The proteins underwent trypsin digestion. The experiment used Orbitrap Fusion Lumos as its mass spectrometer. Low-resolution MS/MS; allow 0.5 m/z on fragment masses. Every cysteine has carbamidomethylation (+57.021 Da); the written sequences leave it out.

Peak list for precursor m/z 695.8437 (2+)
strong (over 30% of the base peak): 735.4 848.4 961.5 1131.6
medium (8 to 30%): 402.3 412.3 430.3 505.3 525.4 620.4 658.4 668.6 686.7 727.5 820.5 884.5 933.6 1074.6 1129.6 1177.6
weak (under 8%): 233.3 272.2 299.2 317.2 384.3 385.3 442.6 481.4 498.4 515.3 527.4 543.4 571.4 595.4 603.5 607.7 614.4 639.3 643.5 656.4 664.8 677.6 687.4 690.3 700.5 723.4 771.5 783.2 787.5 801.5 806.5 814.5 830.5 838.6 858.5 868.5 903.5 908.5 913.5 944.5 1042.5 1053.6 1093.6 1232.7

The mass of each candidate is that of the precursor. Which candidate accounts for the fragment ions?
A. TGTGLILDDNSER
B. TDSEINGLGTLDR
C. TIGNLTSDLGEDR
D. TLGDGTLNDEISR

A.

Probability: 0.99
Fragment matches: b4-18 (299.2), b4 (317.2), a5 (402.3), b5-18 (412.3), b5 (430.3), y8(2+) (481.4), y4 (505.3), a6 (515.3), b6-18 (525.4), b6 (543.4), y5 (620.4), b7 (656.4), precursor-18(2+) (686.7), y6 (735.4), b8 (771.5), y7-18 (830.5), y7 (848.4), a9 (858.5), b9-18 (868.5), y8-17 (944.5), y8 (961.5), y9 (1074.6), y10 (1131.6), y11 (1232.7)